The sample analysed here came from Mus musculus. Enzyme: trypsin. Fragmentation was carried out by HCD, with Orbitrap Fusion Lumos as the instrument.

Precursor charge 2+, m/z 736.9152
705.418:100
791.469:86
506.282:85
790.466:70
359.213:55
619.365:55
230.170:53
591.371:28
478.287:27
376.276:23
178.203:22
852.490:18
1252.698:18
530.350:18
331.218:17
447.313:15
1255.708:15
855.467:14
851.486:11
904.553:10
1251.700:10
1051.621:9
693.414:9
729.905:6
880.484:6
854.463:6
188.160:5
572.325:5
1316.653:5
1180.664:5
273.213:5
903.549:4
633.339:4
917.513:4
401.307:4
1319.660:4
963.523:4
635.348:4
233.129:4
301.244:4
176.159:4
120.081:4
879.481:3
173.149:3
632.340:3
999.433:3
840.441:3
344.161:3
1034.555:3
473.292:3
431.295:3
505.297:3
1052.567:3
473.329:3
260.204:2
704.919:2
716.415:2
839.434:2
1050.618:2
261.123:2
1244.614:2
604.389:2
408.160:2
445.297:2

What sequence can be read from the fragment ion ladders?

The uncharged mass of the precursor at m/z 736.9152 (2+) is 1471.816 Da.

Take water plus a proton (19.018) as the start and read the y series from the C-terminus:
y1 376.276: +357.258 = K(+229.16)
y2 447.313: +71.037 = A
y? 854.463: +407.150 = a stretch that the mass alone does not identify
Last y ion to whole peptide (MH+): 618.36 = a stretch that the mass alone does not identify

Beginning at a proton (1.007), read the b ions from the N-terminus:
b1 359.213: +358.206 = E with the terminal +229.16
b2 506.282: +147.069 = F
b3 619.365: +113.083 = L/I
b4 716.415: +97.050 = P
b5 879.481: +163.066 = Y
From the final b ion to the whole peptide (MH+ minus water): 575.33 = a stretch that the mass alone does not identify

Between the cleavages of b 879.481 and y 447.313, by the precursor mass: 147.04 = M(+15.99)

matched_peptide = [TMT6plex]-EFIPYM[Oxidation]AK[TMT6plex]; calculated_mass = 1471.815 Da. The ladders do not distinguish L from I.

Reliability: 99%
Peaks accounted for: 376.276 [y1], 447.313 [y2], 854.463 [y5], 359.213 [b1], 506.282 [b2], 619.365 [b3], 716.415 [b4], 879.481 [b5], 530.350 [y3-CH4SO], 693.414 [y4-CH4SO], 790.466 [y5-CH4SO], 903.549 [y6-CH4SO], 1050.618 [y7-CH4SO], 331.218 [a1], 478.287 [a2], 591.371 [a3], 851.486 [a5], 704.919 [precursor-CH4SO 2+], 408.160 [internal PYM[Oxidation]], 120.081 [immonium F], 230.170 [cleaved tag]